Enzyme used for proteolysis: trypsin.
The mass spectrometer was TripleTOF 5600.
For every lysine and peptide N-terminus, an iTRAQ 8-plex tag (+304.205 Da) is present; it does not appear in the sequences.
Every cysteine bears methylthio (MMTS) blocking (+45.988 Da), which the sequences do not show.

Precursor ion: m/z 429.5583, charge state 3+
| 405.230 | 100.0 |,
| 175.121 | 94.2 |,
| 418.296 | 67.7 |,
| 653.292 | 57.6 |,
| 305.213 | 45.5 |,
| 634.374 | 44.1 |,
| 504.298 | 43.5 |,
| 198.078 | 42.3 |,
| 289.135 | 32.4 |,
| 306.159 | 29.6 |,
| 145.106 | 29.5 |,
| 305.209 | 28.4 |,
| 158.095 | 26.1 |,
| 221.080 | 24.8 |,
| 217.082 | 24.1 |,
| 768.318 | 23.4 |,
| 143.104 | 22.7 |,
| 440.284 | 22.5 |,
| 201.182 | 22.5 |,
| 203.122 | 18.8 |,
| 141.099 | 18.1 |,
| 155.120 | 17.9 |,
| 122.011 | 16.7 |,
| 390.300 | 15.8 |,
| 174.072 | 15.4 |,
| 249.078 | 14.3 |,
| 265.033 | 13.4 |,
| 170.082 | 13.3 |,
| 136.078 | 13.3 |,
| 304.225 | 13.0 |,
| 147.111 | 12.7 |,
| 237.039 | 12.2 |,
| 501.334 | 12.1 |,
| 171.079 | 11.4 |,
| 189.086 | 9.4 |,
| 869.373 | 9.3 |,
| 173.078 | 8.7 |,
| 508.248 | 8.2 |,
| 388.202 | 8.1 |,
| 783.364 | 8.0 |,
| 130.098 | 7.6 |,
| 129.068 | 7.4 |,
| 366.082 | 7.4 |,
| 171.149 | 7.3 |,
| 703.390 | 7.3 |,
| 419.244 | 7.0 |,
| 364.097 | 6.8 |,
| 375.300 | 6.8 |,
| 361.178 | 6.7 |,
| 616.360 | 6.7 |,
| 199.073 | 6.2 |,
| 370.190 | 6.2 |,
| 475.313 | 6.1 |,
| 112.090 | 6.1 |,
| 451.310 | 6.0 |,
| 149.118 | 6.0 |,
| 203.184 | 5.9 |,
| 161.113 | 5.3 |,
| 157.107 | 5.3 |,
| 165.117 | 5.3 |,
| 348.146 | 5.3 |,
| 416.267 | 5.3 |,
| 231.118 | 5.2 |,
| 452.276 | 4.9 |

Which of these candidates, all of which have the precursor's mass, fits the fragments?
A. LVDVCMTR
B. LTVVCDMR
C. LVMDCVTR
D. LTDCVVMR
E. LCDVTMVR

Candidate D: LTDCVVMR.

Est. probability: 99%
Fragment ions:
157.107 y1-H2O
158.095 y1-NH3
175.121 y1
189.086 internal TD-CO
199.073 internal TD-H2O
203.122 internal VM-CO
217.082 internal TD
231.118 internal VM
237.039 internal DC-CO
265.033 internal DC
289.135 y2-NH3
305.213 cleaved tag
306.159 y2
366.082 internal TDC
388.202 y3-NH3
390.300 a1
405.230 y3
418.296 b1
501.334 b2-H2O
504.298 y4
616.360 b3-H2O
634.374 b3
653.292 y5
768.318 y6
783.364 b4
869.373 y7